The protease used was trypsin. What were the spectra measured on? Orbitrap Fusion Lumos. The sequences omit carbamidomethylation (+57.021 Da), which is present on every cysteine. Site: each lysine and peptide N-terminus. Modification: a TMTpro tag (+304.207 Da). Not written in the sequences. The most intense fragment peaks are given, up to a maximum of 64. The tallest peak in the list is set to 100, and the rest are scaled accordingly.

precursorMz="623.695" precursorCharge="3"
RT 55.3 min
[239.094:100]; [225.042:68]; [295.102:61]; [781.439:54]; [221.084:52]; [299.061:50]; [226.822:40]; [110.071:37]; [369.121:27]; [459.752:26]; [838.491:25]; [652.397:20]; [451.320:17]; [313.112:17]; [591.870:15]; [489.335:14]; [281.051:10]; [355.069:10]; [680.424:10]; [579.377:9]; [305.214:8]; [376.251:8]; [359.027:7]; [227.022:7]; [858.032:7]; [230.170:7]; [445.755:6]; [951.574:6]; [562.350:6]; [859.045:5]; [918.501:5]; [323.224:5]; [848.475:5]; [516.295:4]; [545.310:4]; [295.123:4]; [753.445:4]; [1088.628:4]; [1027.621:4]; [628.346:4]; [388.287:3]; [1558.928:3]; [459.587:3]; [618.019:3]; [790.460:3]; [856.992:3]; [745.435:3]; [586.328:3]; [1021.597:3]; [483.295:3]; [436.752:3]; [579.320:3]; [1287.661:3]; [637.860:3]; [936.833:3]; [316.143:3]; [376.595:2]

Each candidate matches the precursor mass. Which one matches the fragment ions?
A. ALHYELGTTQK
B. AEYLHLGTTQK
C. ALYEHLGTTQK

ALYEHLGTTQK, candidate C. Number of matched b and y ions: 10 for A, 11 for B and 13 for C.

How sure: 99%
Peaks accounted for: 110.071 -> imm(H) | 305.214 -> whole tag | 376.251 -> b1 | 451.320 -> y1 | 459.752 -> b5++ | 489.335 -> b2 | 516.295 -> b6++ | 562.350 -> y2-NH3 | 579.377 -> y2 | 586.328 -> b8-H2O++ | 618.019 -> precursor-NH3+++ | 652.397 -> b3 | 680.424 -> y3 | 753.445 -> a4 | 781.439 -> b4 | 838.491 -> y5 | 918.501 -> b5 | 951.574 -> y6 | 1088.628 -> y7